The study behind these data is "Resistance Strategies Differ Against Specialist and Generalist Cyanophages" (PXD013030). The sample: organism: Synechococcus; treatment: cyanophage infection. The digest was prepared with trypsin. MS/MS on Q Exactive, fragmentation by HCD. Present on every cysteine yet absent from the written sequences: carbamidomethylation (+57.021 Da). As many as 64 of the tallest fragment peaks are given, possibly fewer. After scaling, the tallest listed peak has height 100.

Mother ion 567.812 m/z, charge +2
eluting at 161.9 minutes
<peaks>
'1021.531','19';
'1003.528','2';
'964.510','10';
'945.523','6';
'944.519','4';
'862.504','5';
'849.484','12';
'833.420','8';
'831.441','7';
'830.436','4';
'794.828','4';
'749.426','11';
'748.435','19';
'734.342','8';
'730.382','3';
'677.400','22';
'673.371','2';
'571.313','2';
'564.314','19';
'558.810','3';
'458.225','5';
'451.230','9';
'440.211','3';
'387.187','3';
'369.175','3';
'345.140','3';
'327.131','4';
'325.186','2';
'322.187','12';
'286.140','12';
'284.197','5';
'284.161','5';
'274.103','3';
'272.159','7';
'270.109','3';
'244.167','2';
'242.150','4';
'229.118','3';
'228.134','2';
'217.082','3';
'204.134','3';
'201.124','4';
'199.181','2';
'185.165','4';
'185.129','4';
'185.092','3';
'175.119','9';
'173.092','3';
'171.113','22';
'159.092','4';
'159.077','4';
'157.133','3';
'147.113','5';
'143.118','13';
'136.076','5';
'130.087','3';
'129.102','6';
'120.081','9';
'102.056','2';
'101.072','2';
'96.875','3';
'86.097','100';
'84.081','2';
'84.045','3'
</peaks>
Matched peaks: y1 +R at 175.119, y2 +F at 322.187, y3 +E at 451.230, y4 +L at 564.314, y5 +L at 677.400, y6 +A at 748.435, y7 +T at 849.484, y8 +D at 964.510, y9 +G at 1021.531, b2 +LG at 171.113, b3 +D at 286.140, b4 +T at 387.187, b5 +A at 458.225, b6 +L at 571.313, y9-H2O at 1003.528, b4-H2O at 369.175, b5-H2O at 440.211, a2 at 143.118, parent-H2O++ at 558.810, internal-AL-CO at 157.133, internal-TA at 173.092, internal-AL at 185.129, internal-DT at 217.082, internal-GDT at 274.103, internal-GDTA at 345.140, imm(E-H2O) at 84.045, imm(L/I) at 86.097, imm(E) at 102.056, imm(F) at 120.081
Suggested sequence: LGDTALLEFR, confident
Molecular formula: C51H83N13O16
Calculated mass: 1133.6081 Da
Share of listed intensity explained: 69%
Bonds covered: 9 of 9
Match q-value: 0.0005
Precursor neutral mass: 1133.609 Da
Peptide ends: one end was not made by the enzyme